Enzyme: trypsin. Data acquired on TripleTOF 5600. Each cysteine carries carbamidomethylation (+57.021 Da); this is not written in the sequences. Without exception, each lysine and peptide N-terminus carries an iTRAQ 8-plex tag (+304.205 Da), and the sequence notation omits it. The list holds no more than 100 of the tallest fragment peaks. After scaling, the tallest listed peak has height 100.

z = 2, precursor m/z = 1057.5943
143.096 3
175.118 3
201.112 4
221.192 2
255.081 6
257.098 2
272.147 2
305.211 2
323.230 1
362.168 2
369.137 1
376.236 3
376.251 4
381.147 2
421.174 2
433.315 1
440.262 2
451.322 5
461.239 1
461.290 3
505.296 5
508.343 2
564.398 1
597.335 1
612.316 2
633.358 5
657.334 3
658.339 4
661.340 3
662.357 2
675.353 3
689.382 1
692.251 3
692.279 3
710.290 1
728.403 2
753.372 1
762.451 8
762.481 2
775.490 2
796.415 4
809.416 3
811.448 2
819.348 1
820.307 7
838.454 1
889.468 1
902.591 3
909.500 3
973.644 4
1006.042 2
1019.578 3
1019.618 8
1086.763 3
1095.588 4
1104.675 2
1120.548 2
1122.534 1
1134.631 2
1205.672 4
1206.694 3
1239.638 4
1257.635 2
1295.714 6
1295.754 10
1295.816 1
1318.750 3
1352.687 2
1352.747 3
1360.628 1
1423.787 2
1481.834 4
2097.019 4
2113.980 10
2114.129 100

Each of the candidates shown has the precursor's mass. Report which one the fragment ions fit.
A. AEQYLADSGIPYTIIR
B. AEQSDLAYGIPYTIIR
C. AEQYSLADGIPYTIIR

Candidate A.

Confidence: 99%
Peak labels:
- 762.451: y6+
- 633.358: b3+
- 505.296: b2+
- 376.251: b1+
- 796.415: b4+
- 1205.672: y11+
- 1239.638: b9+
- 909.500: b5+
- 1318.750: y12+
- 1019.578: y9+
- 175.118: y1+
- 1352.687: b10+
- 305.211: intact tag
- 1134.631: y10+